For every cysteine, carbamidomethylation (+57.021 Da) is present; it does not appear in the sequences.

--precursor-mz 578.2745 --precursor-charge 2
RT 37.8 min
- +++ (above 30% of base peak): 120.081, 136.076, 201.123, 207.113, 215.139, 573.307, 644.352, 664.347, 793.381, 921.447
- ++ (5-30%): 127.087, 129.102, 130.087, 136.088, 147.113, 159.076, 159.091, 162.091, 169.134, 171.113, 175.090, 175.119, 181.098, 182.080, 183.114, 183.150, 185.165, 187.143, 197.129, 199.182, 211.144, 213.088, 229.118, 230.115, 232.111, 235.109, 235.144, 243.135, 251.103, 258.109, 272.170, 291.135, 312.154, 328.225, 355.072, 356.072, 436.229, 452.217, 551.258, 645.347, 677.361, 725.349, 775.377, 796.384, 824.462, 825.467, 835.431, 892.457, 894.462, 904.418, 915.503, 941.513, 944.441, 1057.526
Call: SFQEIDNFR
ID confidence: 99%
PTMs: none
Chemical formula: C51H74N14O17
Calculated mass: 1154.5356 Da
Intensity explained: 33%
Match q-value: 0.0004
Observed mass: 1154.534 Da
Order not shown by the fragments: S1-F2, N7-F8
Fragment ions: 175.119 y1, 436.229 y3, 551.258 y4, 664.347 y5, 793.381 y6, 921.447 y7, 235.109 b2, 775.377 y6-H2O, 904.418 y7-NH3, 452.217 y7-H2O 2+, 207.113 a2, 120.081 immonium F

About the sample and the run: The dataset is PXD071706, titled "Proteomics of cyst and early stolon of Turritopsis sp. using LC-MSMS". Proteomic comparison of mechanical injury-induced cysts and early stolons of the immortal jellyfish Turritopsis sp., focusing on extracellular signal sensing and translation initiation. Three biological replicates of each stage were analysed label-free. The sample: organism: Turritopsis sp; material: early stolon; treatment: mechanical injury. Cleaved with trypsin. Instrument used: LTQ Orbitrap. Fragmentation used: HCD.